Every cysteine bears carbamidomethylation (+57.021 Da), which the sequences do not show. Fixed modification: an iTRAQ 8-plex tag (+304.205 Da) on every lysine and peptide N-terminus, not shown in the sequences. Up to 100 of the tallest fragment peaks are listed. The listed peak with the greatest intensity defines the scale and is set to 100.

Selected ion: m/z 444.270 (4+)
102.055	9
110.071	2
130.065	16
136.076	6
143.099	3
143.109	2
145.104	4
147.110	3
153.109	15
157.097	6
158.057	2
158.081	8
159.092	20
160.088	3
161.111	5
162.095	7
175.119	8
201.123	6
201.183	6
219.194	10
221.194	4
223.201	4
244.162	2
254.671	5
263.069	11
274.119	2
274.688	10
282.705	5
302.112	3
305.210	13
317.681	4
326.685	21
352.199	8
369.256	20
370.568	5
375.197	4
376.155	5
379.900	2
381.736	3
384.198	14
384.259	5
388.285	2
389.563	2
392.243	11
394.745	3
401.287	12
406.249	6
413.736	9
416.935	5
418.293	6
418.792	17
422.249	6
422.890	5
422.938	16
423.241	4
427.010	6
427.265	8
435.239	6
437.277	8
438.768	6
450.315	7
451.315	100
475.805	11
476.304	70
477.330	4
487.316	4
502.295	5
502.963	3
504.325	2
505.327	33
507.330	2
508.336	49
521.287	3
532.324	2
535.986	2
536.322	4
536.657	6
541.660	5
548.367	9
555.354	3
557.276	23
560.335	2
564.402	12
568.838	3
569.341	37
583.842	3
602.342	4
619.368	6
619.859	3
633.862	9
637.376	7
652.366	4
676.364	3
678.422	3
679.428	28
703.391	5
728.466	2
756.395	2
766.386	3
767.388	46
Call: KVDWEGK (prob. 0.99)
Mods: only the fixed ones
Molecular formula: C60[13C]21H132N19[15N]3O21
Theoretical neutral mass: 1773.0553 Da
Intensity explained: 38%
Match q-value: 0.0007
Protein match: NmrA-like domain-containing protein (ycf39, A0A6B9XSA1)
Observed mass: 1773.051 Da
Order not fixed by the main ion series: none
Labelled peaks: y1 +K = 451.315 | y2 +G = 508.336 | y2++ = 254.671 | y3 +E = 637.376 | b1++ +K = 369.256 | b2++ +V = 418.792 | b3++ +D = 476.304 | b4++ +W = 569.341 | b5++ +E = 633.862 | y3-H2O = 619.368 | b4-H2O++ = 560.335 | imm. E = 102.055 | imm. W = 159.092 | cleaved tag = 305.210

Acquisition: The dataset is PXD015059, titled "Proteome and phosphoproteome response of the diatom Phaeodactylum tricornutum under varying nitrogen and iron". organism=Phaeodactylum tricornutum. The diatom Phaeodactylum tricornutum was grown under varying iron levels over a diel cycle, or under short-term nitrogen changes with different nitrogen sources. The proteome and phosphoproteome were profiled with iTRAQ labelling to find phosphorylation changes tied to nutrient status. Conditions of this sample: material: cells. Cleavage enzyme: trypsin. Measurements were performed with LTQ Orbitrap Velos as the instrument.